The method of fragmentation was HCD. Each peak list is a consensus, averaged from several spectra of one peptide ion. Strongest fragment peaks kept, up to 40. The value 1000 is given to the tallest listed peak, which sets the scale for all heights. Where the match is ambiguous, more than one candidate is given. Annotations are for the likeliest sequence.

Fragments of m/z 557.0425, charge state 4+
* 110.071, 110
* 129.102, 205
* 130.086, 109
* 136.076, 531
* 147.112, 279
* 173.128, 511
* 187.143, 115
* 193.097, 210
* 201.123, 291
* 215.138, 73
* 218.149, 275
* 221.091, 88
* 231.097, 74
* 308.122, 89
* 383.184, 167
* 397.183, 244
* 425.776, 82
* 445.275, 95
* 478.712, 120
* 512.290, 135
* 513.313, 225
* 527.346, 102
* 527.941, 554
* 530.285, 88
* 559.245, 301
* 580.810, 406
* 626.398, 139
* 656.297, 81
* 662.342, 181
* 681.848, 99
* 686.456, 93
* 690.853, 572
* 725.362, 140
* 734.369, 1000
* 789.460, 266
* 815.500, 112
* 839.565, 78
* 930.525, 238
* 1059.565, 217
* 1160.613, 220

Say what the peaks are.
147.112 [y1], 218.149 [y2], 445.275 [y4], 686.456 [y6], 815.500 [y7], 930.525 [y8], 1059.565 [y9], 530.285 [y9^2+], 1160.613 [y10], 580.810 [y10^2+], 662.342 [y11^2+], 690.853 [y12^2+], 734.369 [y13^2+], 129.102 [y1-18], 130.086 [y1-17], 201.123 [y2-17], 681.848 [y12-18^2+], 725.362 [y13-18^2+], 193.097 [int. GY-28], 221.091 [int. GY], 231.097 [int. TE], 308.122 [int. SGY], 136.076 [immonium Y]

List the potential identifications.
M[Oxidation]EVIRLSGYTEDEKLNIAK
Chance of being right: 99%

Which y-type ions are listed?
y1, y2, y4, y6, y7, y8, y9, y10, y11, y12 and y13.

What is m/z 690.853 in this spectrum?
mz=690.853; ion=y12^2+; description=the last 12 residues (GYTEDEKLNIAK), charge 2+